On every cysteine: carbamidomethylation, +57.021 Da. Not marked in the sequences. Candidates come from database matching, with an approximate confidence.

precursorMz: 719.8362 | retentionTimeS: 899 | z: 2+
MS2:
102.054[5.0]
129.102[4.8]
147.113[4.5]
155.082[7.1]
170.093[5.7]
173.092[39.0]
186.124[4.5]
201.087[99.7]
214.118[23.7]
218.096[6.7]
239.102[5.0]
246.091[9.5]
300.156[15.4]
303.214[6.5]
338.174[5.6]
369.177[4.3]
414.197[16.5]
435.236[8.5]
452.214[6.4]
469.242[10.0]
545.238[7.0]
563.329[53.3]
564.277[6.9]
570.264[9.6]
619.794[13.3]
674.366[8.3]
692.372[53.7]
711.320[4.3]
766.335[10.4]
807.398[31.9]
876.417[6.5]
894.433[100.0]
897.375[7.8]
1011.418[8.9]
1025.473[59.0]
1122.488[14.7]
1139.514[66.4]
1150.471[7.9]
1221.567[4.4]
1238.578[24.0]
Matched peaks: {"147.11": "y1+", "303.21": "y2+", "563.33": "y4+", "692.37": "y5+", "807.40": "y6+", "894.43": "y7+", "1025.47": "y8+", "1139.51": "y9+", "570.26": "y9++", "1238.58": "y10+", "619.79": "y10++", "201.09": "b2+", "300.16": "b3+", "414.20": "b4+", "545.24": "b5+", "129.10": "y1-H2O+", "674.37": "y5-H2O+", "876.42": "y7-H2O+", "1122.49": "y9-NH3+", "1221.57": "y10-NH3+", "173.09": "a2+", "711.32": "precursor-NH3++", "186.12": "int VN-CO", "214.12": "int VN", "218.10": "int NM-CO", "246.09": "int NM", "102.05": "imm E"}
Match: AEVNMSDEPYRK, 99%
Modified residues: none
Theoretical neutral mass: 1437.6558 Da
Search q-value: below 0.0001
Protein: Uncharacterized protein (SMACR_00871, A0A8S9A7H8)
Residues: 163-174
Measured neutral mass: 1437.658 Da
Order not shown by the fragments: A1-E2, P9-Y10

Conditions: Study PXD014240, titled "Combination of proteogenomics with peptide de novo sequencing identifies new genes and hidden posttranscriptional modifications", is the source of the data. Sample species: Sordaria macrospora. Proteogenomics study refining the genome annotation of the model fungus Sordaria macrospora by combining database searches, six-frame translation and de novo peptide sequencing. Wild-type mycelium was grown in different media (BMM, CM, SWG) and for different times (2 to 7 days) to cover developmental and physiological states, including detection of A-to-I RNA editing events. Conditions of this sample: strain: R19027 (wild type); genotype: wild type; genome: PRJNA391581; material: mycelium; time: 7 days; medium: BMM liquid medium; method: trypsin digestion, pH 8. Digestion was done with trypsin.